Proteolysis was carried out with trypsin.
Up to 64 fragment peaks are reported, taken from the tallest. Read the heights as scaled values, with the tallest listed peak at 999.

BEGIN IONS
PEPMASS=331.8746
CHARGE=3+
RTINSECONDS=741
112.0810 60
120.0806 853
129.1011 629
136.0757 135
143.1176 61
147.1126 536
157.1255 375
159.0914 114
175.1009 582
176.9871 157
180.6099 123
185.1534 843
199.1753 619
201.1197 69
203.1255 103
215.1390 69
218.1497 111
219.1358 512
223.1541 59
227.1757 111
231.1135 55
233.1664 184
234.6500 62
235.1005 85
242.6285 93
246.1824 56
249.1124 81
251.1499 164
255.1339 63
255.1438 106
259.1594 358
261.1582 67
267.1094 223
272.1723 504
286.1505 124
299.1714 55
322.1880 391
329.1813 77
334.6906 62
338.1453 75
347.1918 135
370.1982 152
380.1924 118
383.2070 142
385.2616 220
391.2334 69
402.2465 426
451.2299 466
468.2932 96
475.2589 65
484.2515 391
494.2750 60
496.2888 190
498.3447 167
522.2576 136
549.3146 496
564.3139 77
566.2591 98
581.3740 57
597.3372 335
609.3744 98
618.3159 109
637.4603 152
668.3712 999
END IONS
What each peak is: 147.1126 (y1 +K), 218.1497 (y2 +A), 347.1918 (y3 +E), 484.2515 (y4 +H), 242.6285 (y4++), 597.3372 (y5 +L), 299.1714 (y5++), 668.3712 (y6 +A), 334.6906 (y6++), 391.2334 (y7++ +I), 261.1582 (y7+++), 129.1011 (y1-H2O), 329.1813 (y3-H2O), 322.1880 (int ALH), 338.1453 (int HEA), 380.1924 (int LHE), 451.2299 (int ALHE)
Best match: VLIALHEAK - 99%
PTMs: none
Monoisotopic mass: 992.6019 Da
Mass error: +0.1 ppm
Explained intensity: 32%
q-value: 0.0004
Measured neutral mass: 992.602 Da
Peptide ends: one end was not made by the enzyme
Order taken from the database: V1-L2